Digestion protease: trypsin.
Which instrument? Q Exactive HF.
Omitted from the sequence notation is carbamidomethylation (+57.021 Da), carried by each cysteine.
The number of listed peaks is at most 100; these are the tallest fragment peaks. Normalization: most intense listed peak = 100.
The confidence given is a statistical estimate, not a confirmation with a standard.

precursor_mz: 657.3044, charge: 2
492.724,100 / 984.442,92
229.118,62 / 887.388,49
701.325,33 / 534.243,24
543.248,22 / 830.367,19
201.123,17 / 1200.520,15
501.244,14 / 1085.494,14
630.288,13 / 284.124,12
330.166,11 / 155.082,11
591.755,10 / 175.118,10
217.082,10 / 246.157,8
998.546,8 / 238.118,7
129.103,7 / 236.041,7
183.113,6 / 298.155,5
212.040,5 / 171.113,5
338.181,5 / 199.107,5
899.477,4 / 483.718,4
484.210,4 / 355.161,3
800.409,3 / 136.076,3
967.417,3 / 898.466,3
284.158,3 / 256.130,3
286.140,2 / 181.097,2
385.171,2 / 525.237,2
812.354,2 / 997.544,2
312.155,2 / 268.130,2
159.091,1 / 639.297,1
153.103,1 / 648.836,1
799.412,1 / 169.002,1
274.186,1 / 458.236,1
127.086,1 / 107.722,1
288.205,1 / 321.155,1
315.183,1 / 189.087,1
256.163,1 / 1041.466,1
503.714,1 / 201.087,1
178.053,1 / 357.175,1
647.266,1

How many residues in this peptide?
Length: 11 residues.

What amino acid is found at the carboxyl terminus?
Arginine, written R.

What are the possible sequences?
IDTPGEAEYYR
Conf.: very strong

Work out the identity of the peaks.
  127.09 internal PG-CO
  136.08 imm. Y
  155.08 internal PG
  171.11 internal TP-CO
  175.12 y1
  181.10 internal TP-H2O
  189.09 internal DT-CO
  199.11 internal TP
  201.09 internal EA
  201.12 a2
  217.08 internal DT
  229.12 b2
  238.12 internal TPG-H2O
  256.13 internal TPG
  284.12 internal PGE
  312.16 b3-H2O
  321.16 y2-NH3
  330.17 b3
  338.18 y2
  355.16 internal PGEA
  385.17 internal TPGE
  483.72 y8-H2O^2
  492.72 y8^2
  501.24 y3
  534.24 y9-H2O^2
  543.25 y9^2
  591.76 y10-H2O^2
  630.29 y4
  647.27 internal PGEAEY
  701.33 y5
  812.35 y6-H2O
  830.37 y6
  887.39 y7
  967.42 y8-NH3
  984.44 y8
  1085.49 y9
  1200.52 y10

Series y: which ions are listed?
y1, y2, y3, y4, y5, y6, y7, y8, y9 and y10.

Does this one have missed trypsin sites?
Missed cleavages: none.

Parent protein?
Aconitate hydratase A (acnA, Q0RP21), residues 904 to 914.